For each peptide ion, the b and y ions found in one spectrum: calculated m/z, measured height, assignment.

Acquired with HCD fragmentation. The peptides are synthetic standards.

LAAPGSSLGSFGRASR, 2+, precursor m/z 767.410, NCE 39
175.119 <63> (y1)
185.128 <93> (b2)
256.166 <9> (b3)
262.151 <7> (y2)
333.188 <14> (y3)
419.220 <3> (y8(2+))
475.762 <4> (y9(2+))
519.278 <4> (y10(2+))
546.311 <5> (y5)
562.794 <7> (y11(2+))
591.305 <8> (y12(2+))
639.831 <100> (y13(2+))
675.350 <35> (y14(2+))
693.379 <6> (y6)
710.868 <11> (y15(2+))
780.411 <4> (y7)
837.433 <12> (y8)
1037.549 <4> (y10)
1124.581 <4> (y11)
1181.602 <4> (y12)
1278.655 <5> (y13)

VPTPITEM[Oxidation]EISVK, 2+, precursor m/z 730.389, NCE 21
147.113 <15> (y1)
197.128 <18> (b2)
298.176 <60> (b3)
581.805 <92> (y10(2+))
632.329 <64> (y11(2+))
680.855 <100> (y12(2+))
952.466 <17> (y8)
1162.602 <79> (y10)
1214.597 <12> (b11)
1263.650 <27> (y11)

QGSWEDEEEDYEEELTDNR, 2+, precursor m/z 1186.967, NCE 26
175.119 <9> (y1)
186.087 <10> (b2)
273.119 <12> (b3)
289.162 <59> (y2)
404.189 <49> (y3)
459.199 <4> (b4)
505.237 <100> (y4)
588.241 <16> (b5)
618.321 <69> (y5)
703.268 <17> (b6)
747.363 <53> (y6)
832.311 <12> (b7)
876.406 <66> (y7)
957.872 <4> (y15(2+))
961.353 <11> (b8)
1005.448 <67> (y8)
1050.911 <20> (y16(2+))
1090.396 <12> (b9)
1094.427 <12> (y17(2+))
1122.938 <3> (y18(2+))
1168.512 <50> (y9)
1205.423 <14> (b10)
1283.539 <55> (y10)
1368.486 <4> (b11)
1412.581 <43> (y11)
1497.529 <4> (b12)
1541.624 <26> (y12)
1626.571 <3> (b13)
1670.666 <9> (y13)
1785.693 <10> (y14)

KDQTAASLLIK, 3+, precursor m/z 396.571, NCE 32
147.113 <100> (y1)
187.144 <3> (y3(2+))
237.121 <7> (b4(2+))
244.129 <40> (b2)
260.197 <73> (y2)
372.188 <15> (b3)
373.281 <50> (y3)
473.235 <51> (b4)
486.365 <24> (y4)
544.273 <30> (b5)
573.397 <50> (y5)
615.310 <9> (b6)
644.434 <56> (y6)
702.342 <6> (b7)
715.471 <4> (y7)

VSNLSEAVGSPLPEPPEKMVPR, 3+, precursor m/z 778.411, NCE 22
272.172 <3> (y2)
301.151 <13> (b3)
414.235 <18> (b4)
477.265 <22> (y8(2+))
501.267 <6> (b5)
590.313 <21> (y10(2+))
695.382 <31> (y12(2+))
701.346 <16> (b7)
738.898 <19> (y13(2+))
767.408 <100> (y14(2+))
800.415 <14> (b8)
816.943 <39> (y15(2+))
852.461 <32> (y16(2+))
916.982 <34> (y17(2+))
953.524 <8> (y8)
960.498 <60> (y18(2+))
1017.040 <7> (y19(2+))
1074.062 <10> (y20(2+))
1117.578 <6> (y21(2+))
1179.619 <6> (y10)